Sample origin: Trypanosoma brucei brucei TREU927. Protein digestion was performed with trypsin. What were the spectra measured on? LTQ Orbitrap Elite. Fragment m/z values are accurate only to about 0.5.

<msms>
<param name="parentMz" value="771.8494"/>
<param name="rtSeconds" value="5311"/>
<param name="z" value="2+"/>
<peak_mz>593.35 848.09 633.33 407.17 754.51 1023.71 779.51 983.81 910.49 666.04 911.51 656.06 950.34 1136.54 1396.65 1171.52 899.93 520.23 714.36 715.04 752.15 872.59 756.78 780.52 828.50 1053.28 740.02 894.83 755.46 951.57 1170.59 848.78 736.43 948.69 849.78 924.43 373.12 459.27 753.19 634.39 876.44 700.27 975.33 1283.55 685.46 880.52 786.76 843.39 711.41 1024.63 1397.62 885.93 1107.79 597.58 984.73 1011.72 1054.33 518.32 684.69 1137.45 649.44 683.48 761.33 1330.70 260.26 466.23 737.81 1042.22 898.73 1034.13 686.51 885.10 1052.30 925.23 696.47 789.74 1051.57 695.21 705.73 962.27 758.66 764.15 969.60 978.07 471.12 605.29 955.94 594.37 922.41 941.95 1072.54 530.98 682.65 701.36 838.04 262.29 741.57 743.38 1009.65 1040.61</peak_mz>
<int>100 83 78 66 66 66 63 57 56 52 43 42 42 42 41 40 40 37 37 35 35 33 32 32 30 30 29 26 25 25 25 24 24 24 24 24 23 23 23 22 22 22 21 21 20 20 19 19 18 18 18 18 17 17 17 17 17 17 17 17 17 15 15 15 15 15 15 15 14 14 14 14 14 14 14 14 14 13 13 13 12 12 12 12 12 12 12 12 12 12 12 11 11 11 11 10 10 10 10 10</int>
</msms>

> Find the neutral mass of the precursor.
Applying (m/z − 1.00728) × 2 yields 1541.684 Da.

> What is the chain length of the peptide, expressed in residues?
A total of 11 residues.

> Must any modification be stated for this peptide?
Yes. Present: carbamidomethylation on C3 and oxidation on M4.

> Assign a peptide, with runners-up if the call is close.
DPC[+57.0215]M[+15.9949]LMWWFLK
Estimated confidence: 0.99

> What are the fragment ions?
260.26 [y2], 373.12 [b3], 520.23 [b4], 593.35 [y4], 594.37 [y4 M+1], 633.33 [b5], 634.39 [b5 M+1], 666.04 [y9 2+], 714.36 [y10 2+], 779.51 [y5], 780.52 [y5 M+1], 910.49 [y6], 950.34 [b7], 1023.71 [y7], 1024.63 [y7 M+1], 1136.54 [b8], 1137.45 [b8 M+1], 1170.59 [y8], 1283.55 [b9], 1330.70 [y9], 1396.65 [b10], 1397.62 [b10 M+1]